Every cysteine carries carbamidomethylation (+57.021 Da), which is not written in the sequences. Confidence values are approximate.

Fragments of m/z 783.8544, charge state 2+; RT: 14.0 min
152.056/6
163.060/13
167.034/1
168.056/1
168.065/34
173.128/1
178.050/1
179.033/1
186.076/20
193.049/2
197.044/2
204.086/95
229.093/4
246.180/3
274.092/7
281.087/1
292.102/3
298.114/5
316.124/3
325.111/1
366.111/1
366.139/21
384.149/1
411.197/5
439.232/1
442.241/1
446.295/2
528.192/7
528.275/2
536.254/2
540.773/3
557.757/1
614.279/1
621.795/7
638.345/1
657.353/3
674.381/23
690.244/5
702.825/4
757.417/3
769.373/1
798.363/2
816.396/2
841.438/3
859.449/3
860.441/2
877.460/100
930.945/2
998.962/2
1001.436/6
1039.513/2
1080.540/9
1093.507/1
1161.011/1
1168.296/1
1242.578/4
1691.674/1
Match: GGNLSVK with an N-glycan of about 892 Da, composition not settled
ID confidence: 90%
Lower-ranked matches: n/a
What each peak is: 168.065: HexNAc-2H2O, 186.076: HexNAc-H2O, 204.086: HexNAc, 229.093: b3, 246.180: y2, 366.139: HexHexNAc, 411.197: b5-H2O, 439.232: Y1++, 446.295: y4, 528.192: Hex2HexNAc, 528.275: b6, 540.773: Y2++, 621.795: Y3++, 674.381: Y0, 702.825: Y4++, 877.460: Y1, 1080.540: Y2, 1242.578: Y3

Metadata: For digestion, trypsin was used. The spectra were recorded with HCD fragmentation.